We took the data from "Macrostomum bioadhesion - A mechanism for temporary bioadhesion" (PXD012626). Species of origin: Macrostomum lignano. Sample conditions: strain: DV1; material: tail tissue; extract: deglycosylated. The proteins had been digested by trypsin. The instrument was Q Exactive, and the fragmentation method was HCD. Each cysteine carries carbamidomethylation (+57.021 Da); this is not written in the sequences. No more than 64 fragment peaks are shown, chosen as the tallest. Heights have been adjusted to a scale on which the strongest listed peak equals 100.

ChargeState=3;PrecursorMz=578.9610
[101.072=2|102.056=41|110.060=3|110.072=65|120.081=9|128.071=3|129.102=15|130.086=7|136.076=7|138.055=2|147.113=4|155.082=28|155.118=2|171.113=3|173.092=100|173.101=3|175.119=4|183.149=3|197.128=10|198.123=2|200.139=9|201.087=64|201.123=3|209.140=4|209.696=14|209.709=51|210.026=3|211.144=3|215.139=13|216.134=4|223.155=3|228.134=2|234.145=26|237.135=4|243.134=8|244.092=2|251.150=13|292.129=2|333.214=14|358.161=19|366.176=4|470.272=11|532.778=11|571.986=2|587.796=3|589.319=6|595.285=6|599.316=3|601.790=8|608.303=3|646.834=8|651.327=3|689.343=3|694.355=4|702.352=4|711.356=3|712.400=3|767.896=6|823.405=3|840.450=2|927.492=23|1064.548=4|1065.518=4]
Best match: AELEDLHSQLEHVSK (prob. 0.99)
PTMs: none
Monoisotopic mass: 1733.8584 Da
Precursor mass error: +1.6 ppm
Cleavages seen: 12 of 14
Residues the ladder does not order: A1-E2, S8-Q9
Annotation: 147.11: y1+ +K | 234.15: y2+ +S | 333.21: y3+ +V | 470.27: y4+ +H | 599.32: y5+ +E | 712.40: y6+ +L | 927.49: y8+ +SQ | 1064.55: y9+ +H | 532.78: y9++ | 589.32: y10++ +L | 646.83: y11++ +D | 711.36: y12++ +E | 767.90: y13++ +L | 201.09: b2+ +AE | 129.10: y1-H2O+ | 130.09: y1-NH3+ | 216.13: y2-H2O+ | 702.35: y12-H2O++ | 173.09: a2+ | 209.14: HV-CO internal | 215.14: EL-CO internal | 223.16: LH-CO internal | 237.14: HV internal | 243.13: EL internal | 251.15: LH internal | 358.16: LED internal | 366.18: DLH internal | 101.07: imm. Q | 102.06: imm. E | 110.07: imm. H